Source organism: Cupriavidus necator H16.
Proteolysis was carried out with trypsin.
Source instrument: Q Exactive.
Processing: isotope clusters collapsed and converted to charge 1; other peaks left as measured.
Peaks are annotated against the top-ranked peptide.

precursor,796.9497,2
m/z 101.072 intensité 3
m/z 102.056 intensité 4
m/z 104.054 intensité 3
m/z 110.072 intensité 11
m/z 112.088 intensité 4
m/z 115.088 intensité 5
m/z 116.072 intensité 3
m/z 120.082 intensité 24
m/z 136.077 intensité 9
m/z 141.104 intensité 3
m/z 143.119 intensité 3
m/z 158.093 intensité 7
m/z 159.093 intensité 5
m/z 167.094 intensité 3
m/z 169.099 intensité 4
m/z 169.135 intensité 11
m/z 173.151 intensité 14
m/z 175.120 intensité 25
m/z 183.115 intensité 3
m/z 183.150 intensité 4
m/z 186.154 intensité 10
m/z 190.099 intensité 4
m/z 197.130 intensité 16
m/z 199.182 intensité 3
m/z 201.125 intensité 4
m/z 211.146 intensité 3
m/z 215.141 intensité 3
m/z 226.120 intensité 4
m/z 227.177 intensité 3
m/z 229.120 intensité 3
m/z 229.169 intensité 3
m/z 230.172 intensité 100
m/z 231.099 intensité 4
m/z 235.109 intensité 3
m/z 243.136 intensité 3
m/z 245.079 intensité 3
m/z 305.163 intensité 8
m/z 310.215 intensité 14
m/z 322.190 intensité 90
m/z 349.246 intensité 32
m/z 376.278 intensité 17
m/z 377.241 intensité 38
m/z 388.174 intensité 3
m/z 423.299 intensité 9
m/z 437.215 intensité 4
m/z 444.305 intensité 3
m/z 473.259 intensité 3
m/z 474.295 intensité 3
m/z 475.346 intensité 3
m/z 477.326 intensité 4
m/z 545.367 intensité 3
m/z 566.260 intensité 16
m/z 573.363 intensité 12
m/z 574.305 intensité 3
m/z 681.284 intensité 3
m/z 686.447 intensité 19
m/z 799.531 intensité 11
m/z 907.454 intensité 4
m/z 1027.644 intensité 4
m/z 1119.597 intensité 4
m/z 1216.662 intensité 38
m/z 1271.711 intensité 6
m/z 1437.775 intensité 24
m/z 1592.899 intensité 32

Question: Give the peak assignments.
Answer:
y1 +R: 175.120
y2 +F: 322.190
y3 +D: 437.215
y4 +E: 566.260
y5 +D: 681.284
y7 +II: 907.454
y9 +VI: 1119.597
y10 +P: 1216.662
b1 +[TMT6plex]-F: 377.241
b2 +P: 474.295
b3 +V: 573.363
b4 +I: 686.447
b5 +I: 799.531
b7 +ID: 1027.644
b9 +ED: 1271.711
y1-NH3: 158.093
y2-NH3: 305.163
a1: 349.246
a3: 545.367
prec: 1592.899
PV-CO internal: 169.135
PV internal: 197.130
II-CO internal: 199.182
ID-CO internal: 201.125
II internal: 227.177
ID internal: 229.120
DE internal: 245.079
PVI internal: 310.215
PVII internal: 423.299
Imm-E: 102.056
Imm-R-NH3: 112.088
Imm-F: 120.082
intact tag: 230.172

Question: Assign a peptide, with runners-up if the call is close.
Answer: [TMT6plex]-FPVIIIDEDFR
Reliability: near certain
Other candidates: none in contention

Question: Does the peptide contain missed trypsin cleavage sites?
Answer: None present.

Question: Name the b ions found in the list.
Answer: b1, b2, b3, b4, b5, b7 and b9.

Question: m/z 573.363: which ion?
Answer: The peak at m/z 573.363 comes from b3, that is, the first 3 residues (FPV), charge 1+.

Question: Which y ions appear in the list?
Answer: y1, y2, y3, y4, y5, y7, y9 and y10.